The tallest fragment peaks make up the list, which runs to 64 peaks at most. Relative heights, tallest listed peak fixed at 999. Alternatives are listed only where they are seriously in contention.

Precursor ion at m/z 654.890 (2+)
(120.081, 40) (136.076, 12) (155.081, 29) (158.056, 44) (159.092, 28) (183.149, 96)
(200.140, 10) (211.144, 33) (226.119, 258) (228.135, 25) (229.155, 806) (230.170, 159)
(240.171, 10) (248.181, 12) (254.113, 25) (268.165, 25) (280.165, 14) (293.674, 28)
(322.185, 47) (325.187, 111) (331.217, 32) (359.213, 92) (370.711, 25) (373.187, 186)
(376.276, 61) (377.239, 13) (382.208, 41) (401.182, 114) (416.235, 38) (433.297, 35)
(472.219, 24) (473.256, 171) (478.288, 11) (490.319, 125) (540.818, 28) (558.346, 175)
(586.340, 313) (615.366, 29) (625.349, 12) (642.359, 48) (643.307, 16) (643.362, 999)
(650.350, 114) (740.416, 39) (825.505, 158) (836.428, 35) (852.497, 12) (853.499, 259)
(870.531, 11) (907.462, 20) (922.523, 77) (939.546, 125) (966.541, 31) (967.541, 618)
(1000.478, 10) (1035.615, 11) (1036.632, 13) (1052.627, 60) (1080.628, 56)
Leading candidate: [+229.1629]-EGGLGPLNIPL (firm)
Modifications: a TMT 6/10/11-plex tag on the N-terminus
Chemical formula: C57[13C]4H102N13[15N]O17
Calculated mass: 1307.7652 Da
Matched intensity: 73%
Bonds covered: 9 of 10
Protein's organism: Homo sapiens
Specificity: one end was not made by the enzyme
Identified fragments: y2 at 229.155; b1 at 359.213; b2 at 416.235; b3 at 473.256; b4 at 586.340; b5 at 643.362; b6 at 740.416; b7 at 853.499; b8 at 967.541; b9 at 1080.628; y2-H2O at 211.144; b5-H2O at 625.349; a1 at 331.217; a4 at 558.346; a5 at 615.366; a7 at 825.505; a8 at 939.546; a9 at 1052.627; internal GP at 155.081; internal LN-CO at 200.140; internal LN at 228.135; internal LGP at 268.165; internal PLN at 325.187; internal GPLN at 382.208; cleaved tag at 230.170

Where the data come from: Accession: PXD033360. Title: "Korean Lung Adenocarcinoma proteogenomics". The sample material stems from Homo sapiens. Experimental condition: material: lung tissue; clinical group: never-smoker lung adenocarcinoma without EGFR or ALK alteration; extract: tryptic peptides, high-pH reversed-phase fraction, global proteome; fraction: 19. Digest: trypsin. Mass spectrometer: Q Exactive. Fragmentation method: HCD.